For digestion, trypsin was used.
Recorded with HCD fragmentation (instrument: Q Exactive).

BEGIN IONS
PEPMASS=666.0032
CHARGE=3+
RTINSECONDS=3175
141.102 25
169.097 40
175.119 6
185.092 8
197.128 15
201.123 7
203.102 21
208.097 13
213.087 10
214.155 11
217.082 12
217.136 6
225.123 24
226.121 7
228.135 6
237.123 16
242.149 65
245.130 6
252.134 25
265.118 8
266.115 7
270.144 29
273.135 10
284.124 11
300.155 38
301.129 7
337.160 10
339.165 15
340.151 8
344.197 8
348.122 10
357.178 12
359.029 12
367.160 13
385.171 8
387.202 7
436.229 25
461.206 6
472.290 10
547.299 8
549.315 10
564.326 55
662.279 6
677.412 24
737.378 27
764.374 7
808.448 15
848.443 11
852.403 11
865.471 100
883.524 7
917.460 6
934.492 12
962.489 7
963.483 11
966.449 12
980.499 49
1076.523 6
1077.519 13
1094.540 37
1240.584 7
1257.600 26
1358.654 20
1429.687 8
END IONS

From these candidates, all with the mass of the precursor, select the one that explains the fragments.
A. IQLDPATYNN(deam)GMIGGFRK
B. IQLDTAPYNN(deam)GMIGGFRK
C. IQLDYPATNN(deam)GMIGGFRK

IQLDPATYNN(deam)GMIGGFRK, labeled A. A count of matched b and y ions gives 10 for A, 8 for B and 7 for C.

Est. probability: 95%
Annotation:
- 141.102: internal PA-CO
- 169.097: internal PA
- 185.092: internal DP-CO
- 213.087: internal DP
- 214.155: a2
- 217.136: internal MI-CO
- 225.123: b2-NH3
- 228.135: internal IGG
- 237.123: internal TY-CO
- 242.149: b2
- 245.130: internal MI
- 252.134: internal PAT-H2O
- 265.118: internal TY
- 270.144: internal PAT
- 284.124: internal DPA
- 357.178: internal QLD
- 385.171: internal DPAT
- 547.299: y5-NH3
- 564.326: y5
- 662.279: internal PATYNN(deam)
- 677.412: y6
- 808.448: y7
- 848.443: y8-NH3
- 865.471: y8
- 980.499: y9
- 1077.519: y10-NH3
- 1094.540: y10
- 1240.584: y11-NH3
- 1257.600: y11
- 1358.654: y12
- 1429.687: y13